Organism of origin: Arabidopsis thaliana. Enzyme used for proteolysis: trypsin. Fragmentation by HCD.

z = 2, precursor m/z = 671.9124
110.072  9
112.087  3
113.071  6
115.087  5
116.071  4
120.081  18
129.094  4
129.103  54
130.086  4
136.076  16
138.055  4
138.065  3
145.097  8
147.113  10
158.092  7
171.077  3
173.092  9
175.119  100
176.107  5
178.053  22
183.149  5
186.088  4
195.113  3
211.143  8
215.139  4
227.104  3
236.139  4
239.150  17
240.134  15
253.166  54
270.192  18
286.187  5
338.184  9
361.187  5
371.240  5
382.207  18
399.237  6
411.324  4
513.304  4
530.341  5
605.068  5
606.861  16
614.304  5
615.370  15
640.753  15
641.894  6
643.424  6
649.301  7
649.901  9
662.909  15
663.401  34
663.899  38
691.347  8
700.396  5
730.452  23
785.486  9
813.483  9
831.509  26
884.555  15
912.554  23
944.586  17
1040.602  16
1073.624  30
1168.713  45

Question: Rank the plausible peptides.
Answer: {"IRELTSLVQKR": "99%"}

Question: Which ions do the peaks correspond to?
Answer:
112.087 → imm. R-NH3
158.092 → y1-NH3+
175.119 → y1+
215.139 → int. LT
253.166 → b2-NH3+
270.192 → b2+
286.187 → y2-NH3+
371.240 → a3+
382.207 → b3-NH3+
399.237 → b3+
530.341 → y4+
606.861 → y10-NH3++
615.370 → y10++
643.424 → y5+
662.909 → p-H2O++
663.401 → p-NH3++
663.899 → p-NH3++ isotope
700.396 → b6+
730.452 → y6+
785.486 → a7+
813.483 → b7+
831.509 → y7+
884.555 → a8+
912.554 → b8+
944.586 → y8+
1040.602 → b9+
1073.624 → y9+
1168.713 → b10+